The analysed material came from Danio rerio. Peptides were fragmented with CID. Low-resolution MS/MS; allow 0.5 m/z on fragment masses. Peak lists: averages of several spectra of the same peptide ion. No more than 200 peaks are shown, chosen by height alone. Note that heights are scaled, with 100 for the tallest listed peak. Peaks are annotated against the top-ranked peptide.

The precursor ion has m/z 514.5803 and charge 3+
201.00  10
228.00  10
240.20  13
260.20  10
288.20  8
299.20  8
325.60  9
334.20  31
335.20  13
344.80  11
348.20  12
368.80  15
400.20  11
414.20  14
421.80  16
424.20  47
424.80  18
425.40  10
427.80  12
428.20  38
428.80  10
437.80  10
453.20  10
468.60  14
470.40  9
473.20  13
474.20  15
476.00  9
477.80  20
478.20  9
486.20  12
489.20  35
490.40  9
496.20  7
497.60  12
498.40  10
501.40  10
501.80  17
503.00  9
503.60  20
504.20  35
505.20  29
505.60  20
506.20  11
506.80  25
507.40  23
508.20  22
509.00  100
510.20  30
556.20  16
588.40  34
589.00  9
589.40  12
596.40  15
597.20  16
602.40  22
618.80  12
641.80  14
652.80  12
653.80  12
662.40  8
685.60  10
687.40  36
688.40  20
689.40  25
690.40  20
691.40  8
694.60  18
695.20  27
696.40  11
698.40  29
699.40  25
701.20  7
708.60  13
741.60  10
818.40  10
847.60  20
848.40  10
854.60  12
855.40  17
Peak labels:
| m/z | ion |
|---|---|
| 260.20 | y2 |
| 348.20 | b6(2+) |
| 424.20 | y7(2+) |
| 428.20 | b7(2+) |
| 473.20 | y4 |
| 477.80 | b8(2+) |
| 588.40 | y5 |
| 596.40 | b5 |
| 641.80 | b11(2+) |
| 687.40 | y6 |
| 688.40 | y6+i |
| 695.20 | b6 |
| 847.60 | y7 |
| 848.40 | y7+i |
| 855.40 | b7 |
Candidates:
- EHEEAVC[Carbamidomethyl]VDNVLK (0.99)
Theoretical neutral mass: 1540.7192 Da | Explained intensity: 24% | Cleavages seen: 6 of 12